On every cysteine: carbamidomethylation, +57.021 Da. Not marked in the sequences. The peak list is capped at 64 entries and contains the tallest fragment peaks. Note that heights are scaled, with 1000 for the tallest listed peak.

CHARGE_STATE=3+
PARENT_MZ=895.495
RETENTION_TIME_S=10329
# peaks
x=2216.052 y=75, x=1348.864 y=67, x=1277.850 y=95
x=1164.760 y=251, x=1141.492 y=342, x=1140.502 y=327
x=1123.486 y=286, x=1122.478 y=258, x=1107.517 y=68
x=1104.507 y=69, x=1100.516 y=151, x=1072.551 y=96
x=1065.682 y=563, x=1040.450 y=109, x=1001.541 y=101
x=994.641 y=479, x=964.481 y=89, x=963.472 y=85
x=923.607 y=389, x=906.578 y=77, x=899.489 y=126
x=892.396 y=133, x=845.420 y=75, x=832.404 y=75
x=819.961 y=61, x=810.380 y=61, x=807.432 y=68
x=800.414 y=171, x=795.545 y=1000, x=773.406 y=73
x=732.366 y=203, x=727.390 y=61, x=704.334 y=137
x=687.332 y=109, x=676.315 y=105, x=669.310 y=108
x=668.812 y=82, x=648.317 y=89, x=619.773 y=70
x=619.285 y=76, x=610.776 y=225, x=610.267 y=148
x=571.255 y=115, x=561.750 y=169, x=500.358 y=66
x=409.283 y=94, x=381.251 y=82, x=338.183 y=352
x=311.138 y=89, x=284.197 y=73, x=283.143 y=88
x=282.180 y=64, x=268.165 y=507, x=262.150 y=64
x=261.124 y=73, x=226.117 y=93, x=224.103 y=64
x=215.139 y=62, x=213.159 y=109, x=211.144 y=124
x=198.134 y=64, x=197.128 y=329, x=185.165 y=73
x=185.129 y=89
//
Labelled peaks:
185.13,AL internal
185.17,LV-CO internal
197.13,PV internal
213.16,LV internal
261.12,PY internal
268.17,PVA internal
284.20,VAL internal
381.25,PVAL internal
409.28,PVVL internal
500.36,y4
648.32,a6
676.32,b6
795.55,y7
892.40,b8
906.58,y8-NH3
923.61,y8
994.64,y9
1065.68,y10
1122.48,b10-H2O
1123.49,b10-NH3
1140.50,b10
1164.76,y11
1277.85,y12
1348.86,y13
Likeliest peptide: MPYNAVTDFTPVALVAAQPVVLIVR
How sure: very likely
Not ruled out: none close
Modified residues: none
Calculated mass: 2683.4771 Da
Intensity explained: 56%
From protein: Extra-cytoplasmic solute receptor (bugT, Q1LFR3)
Protein positions: 125-149
Organism: Cupriavidus metallidurans
Measured neutral mass: 2683.463 Da
Probably mixed in: KADGSLDLVSTSNAATPLTTDAKPLLTCDVWEHAYYIDYR, charge 5, m/z 895.04; its peaks: y2 338.18, b7 687.33, b8 800.41, b9 899.49, y8 1100.52

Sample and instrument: Species of origin: Cupriavidus metallidurans CH34. Conditions of this sample: medium: Tris-buffered mineral salt medium with sodium gluconate. Protease used: trypsin. Recorded with HCD fragmentation (instrument: Orbitrap Exploris 480).